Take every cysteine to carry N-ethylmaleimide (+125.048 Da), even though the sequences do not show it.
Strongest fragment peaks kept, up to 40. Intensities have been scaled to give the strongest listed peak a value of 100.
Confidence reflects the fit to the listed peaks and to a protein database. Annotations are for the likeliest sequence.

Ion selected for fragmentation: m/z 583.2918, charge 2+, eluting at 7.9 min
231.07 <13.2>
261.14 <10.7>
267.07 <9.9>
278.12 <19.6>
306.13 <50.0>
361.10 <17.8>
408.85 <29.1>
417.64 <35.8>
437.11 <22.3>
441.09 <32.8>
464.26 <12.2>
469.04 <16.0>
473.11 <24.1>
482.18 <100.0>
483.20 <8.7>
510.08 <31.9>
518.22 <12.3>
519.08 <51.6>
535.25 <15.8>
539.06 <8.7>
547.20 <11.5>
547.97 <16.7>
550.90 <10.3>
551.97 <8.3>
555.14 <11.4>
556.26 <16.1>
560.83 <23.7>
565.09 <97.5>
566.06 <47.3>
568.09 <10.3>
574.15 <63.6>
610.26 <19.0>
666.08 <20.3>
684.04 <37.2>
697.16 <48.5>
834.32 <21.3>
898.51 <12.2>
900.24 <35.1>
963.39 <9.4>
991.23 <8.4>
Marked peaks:
y5++	306.13
y7++	417.64
a4	441.09
y4-H2O	464.26
b4	469.04
y4	482.18
y4 iso1	483.20
parent-H2O++	574.15
y5	610.26
b6-H2O	666.08
b6	684.04
y6	697.16
y7	834.32
y8	963.39
b9	991.23
Peptide candidates:
* AMEHSQPPIR	secure
Mods: none
Precursor error: -1.7 ppm
Share of listed intensity explained: 46%
Bond coverage: 6 of 9
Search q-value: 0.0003
Observed mass: 1164.569 Da

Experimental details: Proteolytic enzyme: trypsin. Run on Orbitrap Fusion Lumos, fragmented with CID. MS2 resolution: low (0.5 m/z tolerance).